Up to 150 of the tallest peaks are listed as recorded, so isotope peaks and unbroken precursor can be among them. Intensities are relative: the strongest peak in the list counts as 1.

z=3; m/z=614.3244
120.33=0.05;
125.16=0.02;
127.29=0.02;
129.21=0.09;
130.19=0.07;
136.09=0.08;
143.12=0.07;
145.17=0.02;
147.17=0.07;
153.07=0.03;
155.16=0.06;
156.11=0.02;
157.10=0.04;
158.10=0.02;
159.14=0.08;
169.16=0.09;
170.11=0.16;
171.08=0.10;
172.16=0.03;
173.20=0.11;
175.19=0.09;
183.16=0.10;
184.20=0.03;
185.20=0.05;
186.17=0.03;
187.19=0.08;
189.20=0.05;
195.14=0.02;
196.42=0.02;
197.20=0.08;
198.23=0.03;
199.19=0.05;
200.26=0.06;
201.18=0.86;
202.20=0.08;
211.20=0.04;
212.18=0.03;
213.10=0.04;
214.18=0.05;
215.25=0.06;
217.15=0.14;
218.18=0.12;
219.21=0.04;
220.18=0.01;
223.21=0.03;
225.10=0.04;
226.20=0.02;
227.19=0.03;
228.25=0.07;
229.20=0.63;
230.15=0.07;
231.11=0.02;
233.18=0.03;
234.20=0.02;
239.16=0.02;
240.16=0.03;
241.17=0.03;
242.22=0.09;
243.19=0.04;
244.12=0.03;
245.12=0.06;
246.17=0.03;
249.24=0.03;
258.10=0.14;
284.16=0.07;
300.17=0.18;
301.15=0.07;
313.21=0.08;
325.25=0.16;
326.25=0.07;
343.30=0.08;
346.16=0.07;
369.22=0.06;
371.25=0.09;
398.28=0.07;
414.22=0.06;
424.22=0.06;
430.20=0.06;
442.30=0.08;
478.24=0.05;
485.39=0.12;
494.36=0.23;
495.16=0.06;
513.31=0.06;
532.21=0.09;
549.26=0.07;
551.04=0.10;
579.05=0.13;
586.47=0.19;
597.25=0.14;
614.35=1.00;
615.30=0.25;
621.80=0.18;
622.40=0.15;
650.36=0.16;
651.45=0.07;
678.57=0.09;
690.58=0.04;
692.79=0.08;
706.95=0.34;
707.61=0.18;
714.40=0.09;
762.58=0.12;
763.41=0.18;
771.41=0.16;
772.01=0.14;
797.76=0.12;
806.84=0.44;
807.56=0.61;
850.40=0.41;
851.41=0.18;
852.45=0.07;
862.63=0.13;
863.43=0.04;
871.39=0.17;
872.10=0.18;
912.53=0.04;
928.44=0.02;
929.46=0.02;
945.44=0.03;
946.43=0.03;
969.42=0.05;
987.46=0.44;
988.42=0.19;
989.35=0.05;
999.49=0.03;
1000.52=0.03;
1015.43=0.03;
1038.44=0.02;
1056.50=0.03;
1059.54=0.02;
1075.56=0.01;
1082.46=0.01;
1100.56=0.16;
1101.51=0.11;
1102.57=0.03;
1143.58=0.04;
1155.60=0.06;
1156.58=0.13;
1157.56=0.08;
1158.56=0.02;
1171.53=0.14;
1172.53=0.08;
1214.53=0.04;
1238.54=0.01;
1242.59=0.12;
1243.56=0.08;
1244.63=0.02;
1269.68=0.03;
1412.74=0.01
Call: VEAEGLAALHSLTACLSR
Est. probability: 99%
Other possibilities: none
Share of listed intensity explained: 44% | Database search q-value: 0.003 | Species: Homo sapiens | Precursor neutral mass: 1839.951 Da
Peak labels: y1-H2O = 157.10, y1 = 175.19, a2 = 201.18, b2-H2O = 211.20, b2 = 229.20, y2-NH3 = 245.12, b3 = 300.17, y4 = 478.24, y9-H2O²⁺ = 485.39, y9²⁺ = 494.36, y5-NH3 = 532.21, y5 = 549.26, y10²⁺ = 551.04, y11²⁺ = 586.47, y12²⁺ = 621.80, y6 = 650.36, y6 iso1 = 651.45, y13²⁺ = 678.57, y14²⁺ = 706.95, y15-H2O²⁺ = 762.58, y7 = 763.41, y15²⁺ = 771.41, y16²⁺ = 806.84, y8 = 850.40, y8 iso1 = 851.41, y17-H2O²⁺ = 862.63, y17²⁺ = 871.39, y9 = 987.46, y9 iso1 = 988.42, y10 = 1100.56, y10 iso1 = 1101.51, y11 = 1171.53, y11 iso1 = 1172.53, y12 = 1242.59, y12 iso1 = 1243.56, y14 = 1412.74

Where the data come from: Sample from Homo sapiens. Proteins were cut into peptides with trypsin. Analysis was carried out on Orbitrap Fusion Lumos. Expect fragment mass errors of up to 0.5 m/z.